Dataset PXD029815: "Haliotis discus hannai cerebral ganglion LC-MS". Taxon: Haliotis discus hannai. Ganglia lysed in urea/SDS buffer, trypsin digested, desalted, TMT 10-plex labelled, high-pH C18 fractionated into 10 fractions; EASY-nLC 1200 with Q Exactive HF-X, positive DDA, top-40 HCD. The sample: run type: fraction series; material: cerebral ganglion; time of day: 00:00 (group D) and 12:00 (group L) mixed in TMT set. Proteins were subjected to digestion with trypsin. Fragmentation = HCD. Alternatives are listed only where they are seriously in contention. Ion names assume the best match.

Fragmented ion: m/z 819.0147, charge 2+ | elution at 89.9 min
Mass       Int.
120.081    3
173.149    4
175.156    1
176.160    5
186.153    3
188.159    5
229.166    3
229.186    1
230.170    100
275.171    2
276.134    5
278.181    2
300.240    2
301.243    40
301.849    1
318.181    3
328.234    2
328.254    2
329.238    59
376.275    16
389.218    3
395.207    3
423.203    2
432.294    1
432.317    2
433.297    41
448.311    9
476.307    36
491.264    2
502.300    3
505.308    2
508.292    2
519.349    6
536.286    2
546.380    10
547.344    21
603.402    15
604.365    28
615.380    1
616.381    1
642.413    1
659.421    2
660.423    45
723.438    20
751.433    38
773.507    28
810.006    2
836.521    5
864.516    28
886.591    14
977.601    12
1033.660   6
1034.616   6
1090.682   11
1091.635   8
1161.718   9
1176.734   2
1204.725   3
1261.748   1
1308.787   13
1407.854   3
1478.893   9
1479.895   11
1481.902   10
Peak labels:
y1 376.275
y2 433.297
y3 546.380
y4 603.402
y5 660.423
y6 773.507
y7 886.591
y8 1033.660
y9 1090.682
y10 1161.718
y11 1308.787
b1 329.238
b2 476.307
b3 547.344
b4 604.365
b5 751.433
b6 864.516
b7 977.601
b8 1034.616
b9 1091.635
b10 1204.725
b11 1261.748
a1 301.243
a2 448.311
a3 519.349
a5 723.438
a6 836.521
a10 1176.734
precursor-H2O²⁺ 810.006
internal-FAG 276.134
internal-GFL 318.181
internal-AGFL 389.218
internal-FAGF 423.203
F immonium 120.081
tag ion 230.170
Possible peptides:
  [TMT6plex]-VFAGFLLGGIGK[TMT6plex] - 0.99
Mods: a TMT 6/10/11-plex tag on the N-terminus and a TMT 6/10/11-plex tag on K12
Formula: C74[13C]8H131N15[15N]2O17
Theoretical neutral mass: 1636.0118 Da
Share of listed intensity explained: 88%
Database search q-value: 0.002
Protein match: Hemocyanin type 1 (A0A7R6RYX0)
Residues: 745-756
Precursor neutral mass: 1636.015 Da